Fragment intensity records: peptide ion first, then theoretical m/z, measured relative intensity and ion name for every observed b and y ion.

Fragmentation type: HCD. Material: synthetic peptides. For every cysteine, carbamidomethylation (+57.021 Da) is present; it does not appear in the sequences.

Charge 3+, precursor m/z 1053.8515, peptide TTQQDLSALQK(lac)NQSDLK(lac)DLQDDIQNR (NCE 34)
  175.119 <58.94> "y1+"
  289.162 <23.35> "y2+"
  331.161 <9.94> "b3+"
  417.220 <32.71> "y3+"
  530.305 <34.77> "y4+"
  574.247 <13.96> "b5+"
  645.331 <36.65> "y5+"
  760.358 <43.53> "y6+"
  845.400 <10.21> "b8+"
  888.417 <68.90> "y7+"
  1001.501 <43.63> "y8+"
  1116.528 <100.00> "y9+"
  1293.654 <12.88> "y21++"
  1315.625 <11.24> "b22++"
  1316.644 <46.56> "y10+"
  1429.728 <16.35> "y11+"
  1544.755 <12.40> "y12+"
  1631.787 <21.90> "y13+"

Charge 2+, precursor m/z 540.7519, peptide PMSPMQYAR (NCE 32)
  175.119 <24.95> "y1+"
  229.101 <55.47> "b2+"
  246.156 <3.99> "y2+"
  316.133 <33.84> "b3+"
  383.189 <14.53> "y6++"
  409.219 <5.29> "y3+"
  426.705 <4.99> "y7++"
  492.225 <1.34> "y8++"
  537.278 <6.92> "y4+"
  544.226 <0.95> "b5+"
  668.318 <7.98> "y5+"
  672.284 <1.94> "b6+"
  765.371 <69.29> "y6+"
  852.403 <100.00> "y7+"
  983.444 <40.45> "y8+"

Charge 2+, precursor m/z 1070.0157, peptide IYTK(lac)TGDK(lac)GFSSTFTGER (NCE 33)
  175.119 <33.42> "y1+"
  277.155 <32.71> "b2+"
  361.183 <13.73> "y3+"
  378.202 <6.65> "b3+"
  462.231 <22.79> "y4+"
  609.299 <14.29> "y5+"
  710.347 <15.89> "y6+"
  797.379 <26.25> "y7+"
  884.411 <63.04> "y8+"
  1013.474 <5.94> "y17++"
  1031.479 <22.51> "y9+"
  1088.501 <100.00> "y10+"
  1288.617 <58.06> "y11+"
  1403.644 <16.94> "y12+"
  1460.665 <92.53> "y13+"
  1561.713 <80.66> "y14+"
  1761.829 <5.49> "y15+"
  1862.877 <10.11> "y16+"

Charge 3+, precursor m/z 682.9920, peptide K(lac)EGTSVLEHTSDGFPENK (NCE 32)
  131.081 <5.70> "y2++"
  147.113 <72.71> "y1+"
  244.129 <18.12> "y4++"
  261.156 <46.97> "y2+"
  330.166 <60.55> "b2+"
  387.187 <25.46> "b3+"
  390.198 <13.95> "y3+"
  487.251 <94.14> "y4+"
  566.257 <14.69> "y10++"
  575.267 <11.13> "b5+"
  630.778 <6.63> "y11++"
  634.320 <38.53> "y5+"
  674.336 <100.00> "b6+"
  687.320 <17.04> "y12++"
  691.341 <24.89> "y6+"
  736.854 <4.78> "y13++"
  780.862 <16.99> "b14++"
  806.368 <19.51> "y7+"
  830.894 <6.43> "y15++"
  859.405 <65.77> "y16++"
  893.400 <26.66> "y8+"
  916.462 <2.16> "b8+"
  923.926 <15.80> "y17++"
  994.448 <33.30> "y9+"
  1053.521 <4.40> "b9+"
  1131.506 <14.32> "y10+"
  1260.549 <14.43> "y11+"
  1472.702 <4.50> "y13+"
  1560.718 <2.69> "b14+"

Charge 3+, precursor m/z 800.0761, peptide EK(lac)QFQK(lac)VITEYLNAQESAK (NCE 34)
  147.113 <23.72> "y1+"
  218.150 <11.05> "y2+"
  305.182 <26.17> "y3+"
  330.166 <21.20> "b2+"
  434.225 <26.44> "y4+"
  458.225 <49.39> "b3+"
  467.237 <87.21> "b6++"
  516.772 <12.32> "b7++"
  562.283 <21.02> "y5+"
  605.293 <9.07> "b4+"
  633.320 <35.89> "y6+"
  733.352 <26.05> "b5+"
  747.363 <100.00> "y7+"
  860.447 <65.53> "y8+"
  933.468 <56.59> "b6+"
  1023.511 <57.13> "y9+"
  1032.536 <27.76> "b7+"
  1047.523 <6.22> "b16++"
  1152.553 <33.74> "y10+"
  1253.601 <71.44> "y11+"
  1366.685 <22.44> "y12+"

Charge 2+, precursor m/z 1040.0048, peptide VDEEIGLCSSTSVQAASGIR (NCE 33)
  175.119 <55.32> "y1+"
  215.103 <22.66> "b2+"
  473.188 <24.18> "b4+"
  702.389 <21.97> "y7+"
  989.537 <29.86> "y10+"
  1076.569 <35.69> "y11+"
  1163.601 <40.48> "y12+"
  1323.632 <63.87> "y13+"
  1493.738 <100.00> "y15+"

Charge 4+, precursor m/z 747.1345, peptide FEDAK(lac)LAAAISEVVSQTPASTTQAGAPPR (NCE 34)
  175.119 <42.80> "y1+"
  220.634 <6.52> "y4++"
  369.224 <100.00> "y3+"
  392.145 <15.41> "b3+"
  440.262 <20.58> "y4+"
  495.251 <18.13> "b9++"
  497.283 <98.49> "y5+"
  551.793 <14.97> "b10++"
  568.320 <59.28> "y6+"
  577.302 <24.91> "y12++"
  663.298 <10.27> "b5+"
  696.379 <33.54> "y7+"
  797.426 <18.49> "y8+"
  847.420 <21.97> "b7+"
  898.474 <25.05> "y9+"
  918.457 <29.88> "b8+"
  985.506 <34.91> "y10+"
  989.494 <66.02> "b9+"
  1056.543 <15.72> "y11+"
  1102.578 <18.68> "b10+"
  1153.596 <93.02> "y12+"
  1254.644 <20.46> "y13+"